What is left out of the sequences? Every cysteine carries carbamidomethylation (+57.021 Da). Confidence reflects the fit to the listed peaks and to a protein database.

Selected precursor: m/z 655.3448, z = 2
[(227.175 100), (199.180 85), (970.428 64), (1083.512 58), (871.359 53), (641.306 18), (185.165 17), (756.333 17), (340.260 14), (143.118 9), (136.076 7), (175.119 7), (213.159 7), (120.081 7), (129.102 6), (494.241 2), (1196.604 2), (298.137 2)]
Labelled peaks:
- b2+, 227.175
- a2+, 199.180
- y8+, 970.428
- y9+, 1083.512
- y7+, 871.359
- y5+, 641.306
- IV-CO internal, 185.165
- y6+, 756.333
- b3+, 340.260
- y1+, 175.119
- IV internal, 213.159
- immonium F, 120.081
- y4+, 494.241
- y10+, 1196.604
Assignment: ILIVDDFSTMR 99%
Modifications: none | Mass error: +0.2 ppm | Intensity explained: 95% | Bond coverage: 8 of 10 | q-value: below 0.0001 | Taxon: Pseudomonas putida | Precursor neutral mass: 1308.675 Da | Order not shown by the fragments: S8-M10

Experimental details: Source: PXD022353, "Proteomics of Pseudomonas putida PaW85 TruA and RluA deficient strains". The sample derives from Pseudomonas putida KT2440. The sample: strain: PaW85 (KT2440 isogenic); material: whole cells; genotype: truA deletion; medium: M9 glucose + casamino acids; time: mid-log phase. Enzymatic digestion was performed using trypsin. MS/MS acquired on LTQ Orbitrap XL.